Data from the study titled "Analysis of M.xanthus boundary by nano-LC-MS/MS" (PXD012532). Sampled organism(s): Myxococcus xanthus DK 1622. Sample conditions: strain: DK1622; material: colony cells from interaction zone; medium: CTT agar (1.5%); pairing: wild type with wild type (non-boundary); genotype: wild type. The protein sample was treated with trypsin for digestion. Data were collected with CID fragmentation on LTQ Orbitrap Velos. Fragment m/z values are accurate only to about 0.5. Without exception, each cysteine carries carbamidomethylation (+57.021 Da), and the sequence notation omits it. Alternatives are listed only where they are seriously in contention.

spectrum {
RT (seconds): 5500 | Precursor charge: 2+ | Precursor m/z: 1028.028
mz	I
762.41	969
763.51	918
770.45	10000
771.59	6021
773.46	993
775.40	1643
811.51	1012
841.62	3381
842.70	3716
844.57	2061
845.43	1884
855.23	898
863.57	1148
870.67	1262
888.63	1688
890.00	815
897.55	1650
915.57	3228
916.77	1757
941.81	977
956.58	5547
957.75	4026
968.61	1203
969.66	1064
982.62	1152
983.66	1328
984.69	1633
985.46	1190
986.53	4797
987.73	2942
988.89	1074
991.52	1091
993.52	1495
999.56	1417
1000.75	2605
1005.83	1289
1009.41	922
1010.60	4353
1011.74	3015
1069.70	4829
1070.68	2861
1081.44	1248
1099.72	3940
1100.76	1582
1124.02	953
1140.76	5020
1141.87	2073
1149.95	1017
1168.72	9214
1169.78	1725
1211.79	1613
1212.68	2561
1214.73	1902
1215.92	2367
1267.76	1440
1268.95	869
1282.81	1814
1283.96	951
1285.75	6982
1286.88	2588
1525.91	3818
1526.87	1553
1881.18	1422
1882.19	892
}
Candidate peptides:
1. DTAAETALAAALDAPQQELR (90%)
Chemical formula: C86H143N25O33
Intensity explained: 55%
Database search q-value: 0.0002
Species: Myxococcus xanthus
Interpreted peaks: 770.45 (y6), 771.59 (y6 M+1), 773.46 (b8), 841.62 (y7), 844.57 (b9), 897.55 (b10-H2O), 915.57 (b10), 956.58 (y8), 957.75 (y8 M+1), 968.61 (b11-H2O), 986.53 (b11), 1069.70 (y9), 1070.68 (y9 M+1), 1099.72 (b12), 1100.76 (b12 M+1), 1140.76 (y10), 1141.87 (y10 M+1), 1211.79 (y11), 1214.73 (b13), 1267.76 (b14-H2O), 1268.95 (b14-H2O M+1), 1282.81 (y12), 1283.96 (y12 M+1), 1285.75 (b14), 1286.88 (b14 M+1), 1881.18 (b19), 1882.19 (b19 M+1)